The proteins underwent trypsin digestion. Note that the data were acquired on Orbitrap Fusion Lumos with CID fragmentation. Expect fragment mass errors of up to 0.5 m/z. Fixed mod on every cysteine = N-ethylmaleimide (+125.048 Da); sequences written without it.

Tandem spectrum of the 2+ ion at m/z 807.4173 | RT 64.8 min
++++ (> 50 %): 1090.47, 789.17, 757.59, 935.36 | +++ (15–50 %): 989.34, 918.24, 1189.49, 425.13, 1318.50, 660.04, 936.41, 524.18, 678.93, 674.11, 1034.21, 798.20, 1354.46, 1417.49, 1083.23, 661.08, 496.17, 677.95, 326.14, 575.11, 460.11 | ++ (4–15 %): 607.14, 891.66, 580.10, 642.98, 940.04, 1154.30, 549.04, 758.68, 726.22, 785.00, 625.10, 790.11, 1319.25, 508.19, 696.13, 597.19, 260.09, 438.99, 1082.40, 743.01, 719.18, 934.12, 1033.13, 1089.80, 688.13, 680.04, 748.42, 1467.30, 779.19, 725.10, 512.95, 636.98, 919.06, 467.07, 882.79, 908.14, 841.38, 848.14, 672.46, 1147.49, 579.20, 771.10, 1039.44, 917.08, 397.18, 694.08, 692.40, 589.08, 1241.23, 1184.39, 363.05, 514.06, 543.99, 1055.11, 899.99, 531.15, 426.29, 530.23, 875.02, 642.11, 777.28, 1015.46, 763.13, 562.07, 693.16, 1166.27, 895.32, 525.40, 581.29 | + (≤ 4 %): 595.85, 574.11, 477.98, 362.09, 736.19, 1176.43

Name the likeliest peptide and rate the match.
VPVEVTAEDVDAEIK (99%)

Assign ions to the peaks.
* 260.09 = y2
* 397.18 = a4
* 425.13 = b4
* 426.29 = b4 isotope
* 460.11 = y4
* 496.17 = a5
* 524.18 = b5
* 575.11 = y5
* 597.19 = a6
* 607.14 = b6-H2O
* 625.10 = b6
* 674.11 = y6
* 696.13 = b7
* 757.59 = y14 2+
* 789.17 = y7
* 790.11 = y7 isotope
* 798.20 = precursor-H2O 2+
* 918.24 = y8
* 919.06 = y8 isotope
* 989.34 = y9
* 1039.44 = b10
* 1090.47 = y10
* 1154.30 = b11
* 1189.49 = y11
* 1318.50 = y12
* 1354.46 = b13
* 1417.49 = y13

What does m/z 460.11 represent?
The identity of the m/z 460.11 peak is y4: the last 4 residues (AEIK), charge 1+.

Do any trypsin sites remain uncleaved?
Missed sites: 0.